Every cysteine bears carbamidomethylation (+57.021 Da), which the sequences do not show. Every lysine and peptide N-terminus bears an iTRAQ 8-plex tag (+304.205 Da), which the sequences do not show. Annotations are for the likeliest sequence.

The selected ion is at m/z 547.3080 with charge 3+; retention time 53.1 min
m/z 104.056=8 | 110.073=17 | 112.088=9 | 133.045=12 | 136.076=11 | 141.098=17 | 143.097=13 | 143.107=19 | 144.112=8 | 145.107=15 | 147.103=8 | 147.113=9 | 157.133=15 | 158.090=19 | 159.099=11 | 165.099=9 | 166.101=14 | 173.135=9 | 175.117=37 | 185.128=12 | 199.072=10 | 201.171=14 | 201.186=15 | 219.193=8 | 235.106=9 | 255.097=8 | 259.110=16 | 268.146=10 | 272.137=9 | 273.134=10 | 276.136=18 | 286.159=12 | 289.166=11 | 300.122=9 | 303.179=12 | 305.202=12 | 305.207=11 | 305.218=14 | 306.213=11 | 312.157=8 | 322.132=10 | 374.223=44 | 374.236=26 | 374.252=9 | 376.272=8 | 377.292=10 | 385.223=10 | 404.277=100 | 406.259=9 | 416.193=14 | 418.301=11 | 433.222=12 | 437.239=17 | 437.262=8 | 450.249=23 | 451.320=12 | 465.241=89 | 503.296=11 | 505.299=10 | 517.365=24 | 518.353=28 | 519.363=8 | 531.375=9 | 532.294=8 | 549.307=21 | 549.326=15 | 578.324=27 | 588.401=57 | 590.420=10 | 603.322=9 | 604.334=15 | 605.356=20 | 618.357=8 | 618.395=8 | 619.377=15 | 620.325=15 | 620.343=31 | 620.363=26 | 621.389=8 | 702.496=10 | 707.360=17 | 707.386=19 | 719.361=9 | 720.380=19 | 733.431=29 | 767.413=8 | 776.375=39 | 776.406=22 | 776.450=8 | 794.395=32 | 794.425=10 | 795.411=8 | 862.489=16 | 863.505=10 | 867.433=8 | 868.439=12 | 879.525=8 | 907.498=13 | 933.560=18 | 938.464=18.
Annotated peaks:
b(1)	465.241
y(1)	175.117
b(4)	794.395
y(5)	620.343
y(6)	733.431
b(2)	578.324
y(3)	450.249
b(4)-H2O	776.406
y(4)	549.307
y(1)-NH3	158.090
y(8)	933.560
a(1)	437.239
b(3)	707.360
b(5)	907.498
y(2)	303.179
y(3)-NH3	433.222
immonium R-NH3	112.088
y(5)-NH3	603.322
y(4)-NH3	532.294
Top candidate: CIESLIAVFQR, 99%
Formula: C66[13C]7H122N19[15N]O20S
Calculated mass: 1638.9070 Da
Mass error: -3.0 ppm
Source protein: Protein S100 (S100A11, A0ABI7ZF55)
Position in protein: 13-23
Protein's organism: Felis catus

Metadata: The analysed material came from Felis catus. The sample: time: 7 days post-infection. Digested with trypsin. What were the spectra measured on? TripleTOF 5600.